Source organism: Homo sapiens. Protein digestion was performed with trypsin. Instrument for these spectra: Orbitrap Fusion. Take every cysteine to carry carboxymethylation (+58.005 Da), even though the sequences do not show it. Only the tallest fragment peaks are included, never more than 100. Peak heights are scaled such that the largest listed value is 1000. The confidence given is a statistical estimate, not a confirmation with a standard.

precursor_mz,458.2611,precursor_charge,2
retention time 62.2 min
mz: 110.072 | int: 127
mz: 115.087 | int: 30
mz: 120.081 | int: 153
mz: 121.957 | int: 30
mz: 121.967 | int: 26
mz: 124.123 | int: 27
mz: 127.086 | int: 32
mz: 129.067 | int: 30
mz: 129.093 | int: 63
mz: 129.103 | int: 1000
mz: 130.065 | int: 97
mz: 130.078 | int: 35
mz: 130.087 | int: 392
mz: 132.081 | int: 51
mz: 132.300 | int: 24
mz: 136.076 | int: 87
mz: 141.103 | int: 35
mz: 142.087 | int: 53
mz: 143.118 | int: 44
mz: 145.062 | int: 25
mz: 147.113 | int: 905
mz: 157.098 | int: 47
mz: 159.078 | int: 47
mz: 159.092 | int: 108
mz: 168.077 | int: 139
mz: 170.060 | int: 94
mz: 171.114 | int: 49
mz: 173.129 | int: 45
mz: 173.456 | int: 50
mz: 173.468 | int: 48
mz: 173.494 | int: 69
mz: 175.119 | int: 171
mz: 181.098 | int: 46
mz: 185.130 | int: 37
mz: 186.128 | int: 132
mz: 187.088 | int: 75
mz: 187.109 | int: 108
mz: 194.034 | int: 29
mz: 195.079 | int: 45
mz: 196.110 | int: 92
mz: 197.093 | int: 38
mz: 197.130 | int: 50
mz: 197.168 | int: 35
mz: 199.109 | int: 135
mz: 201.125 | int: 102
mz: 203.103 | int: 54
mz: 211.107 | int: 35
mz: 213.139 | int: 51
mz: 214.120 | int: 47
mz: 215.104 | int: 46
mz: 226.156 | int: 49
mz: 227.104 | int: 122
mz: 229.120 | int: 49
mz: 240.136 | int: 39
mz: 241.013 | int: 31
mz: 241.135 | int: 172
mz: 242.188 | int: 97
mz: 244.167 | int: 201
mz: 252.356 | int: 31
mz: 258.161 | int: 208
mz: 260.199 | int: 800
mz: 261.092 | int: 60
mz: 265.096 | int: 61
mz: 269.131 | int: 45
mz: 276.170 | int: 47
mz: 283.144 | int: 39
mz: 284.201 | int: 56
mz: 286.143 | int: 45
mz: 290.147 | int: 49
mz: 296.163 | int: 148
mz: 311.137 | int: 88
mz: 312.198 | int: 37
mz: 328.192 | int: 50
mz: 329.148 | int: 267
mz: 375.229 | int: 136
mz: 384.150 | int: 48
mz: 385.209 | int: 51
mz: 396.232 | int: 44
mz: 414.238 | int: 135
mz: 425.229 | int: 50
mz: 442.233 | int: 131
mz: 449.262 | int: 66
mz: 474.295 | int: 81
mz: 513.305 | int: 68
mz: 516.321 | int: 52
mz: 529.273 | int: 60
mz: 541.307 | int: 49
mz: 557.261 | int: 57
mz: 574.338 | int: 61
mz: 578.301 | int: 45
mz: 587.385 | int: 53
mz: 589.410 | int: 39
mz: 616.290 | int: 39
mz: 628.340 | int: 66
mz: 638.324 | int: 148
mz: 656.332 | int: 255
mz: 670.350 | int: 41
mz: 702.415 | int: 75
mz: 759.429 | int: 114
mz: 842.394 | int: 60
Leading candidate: (fo)-KGDIVDIK
ID confidence: strong, 90%
Modifications: formylation on the N-terminus; Elemental formula: C40H70N10O14; Precursor error: +0.4 ppm; From protein: Large ribosomal subunit protein eL21 (RPL21, P46778); Residues the ladder does not order: none
Peak identities: 129.103 = a1, 130.087 = y1-NH3, 147.113 = y1, 157.098 = b1, 186.128 = a2, 187.109 = VD-CO internal, 196.110 = b2-H2O, 197.093 = b2-NH3, 201.125 = DI-CO internal, 214.120 = b2, 215.104 = VD internal, 229.120 = DI internal, 242.188 = y2-H2O, 260.199 = y2, 286.143 = GDI internal, 311.137 = b3-H2O, 328.192 = DIV internal, 329.148 = b3, 375.229 = y3, 385.209 = b7²⁺, 414.238 = a4, 442.233 = b4, 449.262 = prec-H2O²⁺, 474.295 = y4, 513.305 = a5, 541.307 = b5, 587.385 = y5, 628.340 = a6, 638.324 = b6-H2O, 656.332 = b6, 702.415 = y6, 759.429 = y7